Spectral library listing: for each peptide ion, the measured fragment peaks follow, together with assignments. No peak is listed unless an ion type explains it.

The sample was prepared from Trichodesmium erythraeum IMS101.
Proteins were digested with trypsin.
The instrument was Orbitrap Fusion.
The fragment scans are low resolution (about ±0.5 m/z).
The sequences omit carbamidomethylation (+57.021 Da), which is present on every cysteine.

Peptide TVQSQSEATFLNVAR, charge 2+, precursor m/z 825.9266
- 173.17 | 0.431 [a2]
- 175.15 | 0.115 [y1]
- 201.16 | 0.212 [b2]
- 327.16 | 0.155 [y3-H2O]
- 329.19 | 0.138 [b3]
- 345.22 | 0.100 [y3]
- 398.26 | 0.093 [b4-H2O]
- 459.23 | 0.202 [y4]
- 572.31 | 0.242 [y5]
- 573.32 | 0.094 [y5+i]
- 716.88 | 0.188 [y13-H2O(2+)]
- 719.42 | 0.341 [y6]
- 720.45 | 0.074 [y6+i]
- 732.28 | 0.081 [a7]
- 820.43 | 0.467 [y7]
- 821.44 | 0.200 [y7+i]
- 891.49 | 0.627 [y8]
- 892.48 | 0.280 [y8+i]
- 1020.52 | 0.421 [y9]
- 1021.53 | 0.160 [y9+i]
- 1107.57 | 1.000 [y10]
- 1108.53 | 0.432 [y10+i]
- 1217.56 | 0.082 [y11-H2O]
- 1218.57 | 0.098 [y11-NH3]
- 1235.60 | 0.328 [y11]
- 1236.58 | 0.182 [y11+i]
- 1322.61 | 0.717 [y12]
- 1323.63 | 0.350 [y12+i]
- 1450.68 | 0.153 [y13]
Est. probability: 0.99